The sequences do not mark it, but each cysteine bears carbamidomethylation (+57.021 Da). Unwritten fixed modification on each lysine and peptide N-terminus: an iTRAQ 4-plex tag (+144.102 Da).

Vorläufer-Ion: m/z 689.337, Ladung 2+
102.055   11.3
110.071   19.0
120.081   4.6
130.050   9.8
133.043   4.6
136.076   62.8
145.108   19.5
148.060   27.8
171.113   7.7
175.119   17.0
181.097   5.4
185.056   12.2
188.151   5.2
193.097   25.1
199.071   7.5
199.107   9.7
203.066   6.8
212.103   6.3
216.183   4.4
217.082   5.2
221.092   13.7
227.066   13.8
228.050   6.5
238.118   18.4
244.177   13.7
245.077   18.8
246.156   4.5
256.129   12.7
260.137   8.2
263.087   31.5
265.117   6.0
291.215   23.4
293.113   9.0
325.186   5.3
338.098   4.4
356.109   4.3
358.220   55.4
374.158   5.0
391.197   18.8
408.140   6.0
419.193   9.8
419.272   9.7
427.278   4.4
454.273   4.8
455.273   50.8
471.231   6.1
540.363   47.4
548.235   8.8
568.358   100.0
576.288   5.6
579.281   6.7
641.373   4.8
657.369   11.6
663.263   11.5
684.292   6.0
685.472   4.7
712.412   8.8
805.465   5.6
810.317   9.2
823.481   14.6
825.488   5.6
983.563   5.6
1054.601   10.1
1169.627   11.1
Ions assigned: y1 +E 148.060 | y2 +D 263.087 | y7 810.317 | b1 +V 244.177 | b2 +N 358.220 | b3 +P 455.273 | b4 +L 568.358 | b7 +PTG 823.481 | y1-H2O 130.050 | y2-H2O 245.077 | b7-H2O 805.465 | a1 216.183 | a3 427.278 | a4 540.363 | int. PT-CO 171.113 | int. PT-H2O 181.097 | int. GY-CO 193.097 | int. PT 199.107 | int. NP 212.103 | int. GY 221.092 | int. PTG-H2O 238.118 | int. PTG 256.129 | int. YE-CO 265.117 | int. YE 293.113 | int. NPL 325.186 | int. YED 408.140 | int. PTGY 419.193 | int. PTGYE 548.235 | int. PTGYED 663.263 | imm E 102.055 | imm Y 136.076 | tag ion 145.108
Assignment: VNPLPTGYEDE [0.99]
Modifications: only the fixed ones | Chemical formula: C58[13C]3H92N13[15N]O22 | Calculated mass: 1376.6582 Da | Matched intensity: 70%

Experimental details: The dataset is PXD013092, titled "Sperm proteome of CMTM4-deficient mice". The sample under study is from Mus musculus. Protease: trypsin. The mass spectrometer was Q Exactive.